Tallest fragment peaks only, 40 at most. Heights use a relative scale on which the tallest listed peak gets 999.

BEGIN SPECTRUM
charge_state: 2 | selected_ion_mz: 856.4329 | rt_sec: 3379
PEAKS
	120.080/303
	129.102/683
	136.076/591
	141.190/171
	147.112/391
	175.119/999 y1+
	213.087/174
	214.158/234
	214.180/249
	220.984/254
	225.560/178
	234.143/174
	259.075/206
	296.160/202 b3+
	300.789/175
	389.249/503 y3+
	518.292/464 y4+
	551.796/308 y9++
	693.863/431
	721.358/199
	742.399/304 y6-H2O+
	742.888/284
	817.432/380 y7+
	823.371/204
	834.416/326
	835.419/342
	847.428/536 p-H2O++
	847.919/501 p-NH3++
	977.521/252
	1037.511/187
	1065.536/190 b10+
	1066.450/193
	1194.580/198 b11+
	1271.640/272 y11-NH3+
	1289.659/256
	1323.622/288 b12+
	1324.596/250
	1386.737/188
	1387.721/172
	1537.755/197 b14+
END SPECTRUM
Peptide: (pyro)-QALQGEREGLEETLR, high, 99%
Modifications: cyclisation to pyroglutamate on the N-terminus; Elemental formula: C71H118N22O27; Calculated mass: 1710.8537 Da; Precursor mass error: -1.4 ppm; Backbone bonds with an ion: 7 of 14; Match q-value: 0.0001; Measured neutral mass: 1710.851 Da

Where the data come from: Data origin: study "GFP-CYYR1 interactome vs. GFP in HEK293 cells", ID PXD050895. The sample was prepared from Homo sapiens. Experimental condition: strain: HEK293; material: cell lysate; extract: GFP-Trap affinity pull-down. Protease for the digest: trypsin. Instrument used: Q Exactive HF-X. Fragmentation used: HCD.